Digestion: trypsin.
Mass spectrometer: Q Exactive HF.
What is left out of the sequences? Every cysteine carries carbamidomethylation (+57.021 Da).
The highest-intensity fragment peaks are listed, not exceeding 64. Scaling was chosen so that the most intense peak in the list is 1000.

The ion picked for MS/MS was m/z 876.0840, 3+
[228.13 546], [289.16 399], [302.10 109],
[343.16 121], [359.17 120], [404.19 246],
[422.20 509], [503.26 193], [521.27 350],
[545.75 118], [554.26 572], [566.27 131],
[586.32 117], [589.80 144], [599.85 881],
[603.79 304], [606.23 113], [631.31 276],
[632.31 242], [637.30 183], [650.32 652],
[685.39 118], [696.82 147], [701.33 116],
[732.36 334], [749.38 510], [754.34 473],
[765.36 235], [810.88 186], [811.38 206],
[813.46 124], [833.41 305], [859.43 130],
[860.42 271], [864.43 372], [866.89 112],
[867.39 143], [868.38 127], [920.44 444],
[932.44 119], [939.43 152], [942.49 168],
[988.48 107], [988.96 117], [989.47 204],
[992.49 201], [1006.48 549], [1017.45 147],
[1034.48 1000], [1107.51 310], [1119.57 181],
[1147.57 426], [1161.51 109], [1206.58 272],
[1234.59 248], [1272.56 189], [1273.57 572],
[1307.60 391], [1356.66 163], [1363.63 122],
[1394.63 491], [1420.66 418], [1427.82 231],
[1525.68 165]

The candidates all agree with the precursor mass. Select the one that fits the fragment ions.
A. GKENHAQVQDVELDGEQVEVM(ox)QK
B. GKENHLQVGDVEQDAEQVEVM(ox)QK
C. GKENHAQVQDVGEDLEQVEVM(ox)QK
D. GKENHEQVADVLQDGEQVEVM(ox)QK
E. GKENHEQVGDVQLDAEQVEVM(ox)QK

Answer: C, GKENHAQVQDVGEDLEQVEVM(ox)QK.

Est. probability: 0.99
Peak identities: 422.20 -> y3+, 521.27 -> y4+, 650.32 -> y5+, 749.38 -> y6+, 1006.48 -> y8+, 1119.57 -> y9+, 1234.59 -> y10+, 1363.63 -> y11+, 1420.66 -> y12+, 566.27 -> b5+, 637.30 -> b6+, 765.36 -> b7+, 864.43 -> b8+, 992.49 -> b9+, 1107.51 -> b10+, 554.26 -> b10++, 1206.58 -> b11+, 603.79 -> b11++, 632.31 -> b12++, 696.82 -> b13++, 754.34 -> b14++, 810.88 -> b15++, 939.43 -> b17++, 988.96 -> b18++, 732.36 -> y6-NH3+, 859.43 -> y7-H2O+, 860.42 -> y7-NH3+, 942.49 -> y8-CH4SO+, 988.48 -> y8-H2O+, 1356.66 -> y12-CH4SO+, 545.75 -> b10-NH3++, 866.89 -> b16-NH3++, 302.10 -> int. GED, 343.16 -> int. VQD, 811.38 -> b15++ iso1, 867.39 -> b16-NH3++ iso1, 989.47 -> b18++ iso1
Likely interfering peptide: INMSCINSTTGAVDNR (2+), giving 228.13 -> b2+, 289.16 -> y2+, 359.17 -> b3+, 404.19 -> y3+, 503.26 -> y4+, 606.23 -> b5+, 631.31 -> y6+, 833.41 -> y8+, 920.44 -> y9+, 1034.48 -> y10+, 1147.57 -> y11+, 1307.60 -> y12+, 1394.63 -> y13+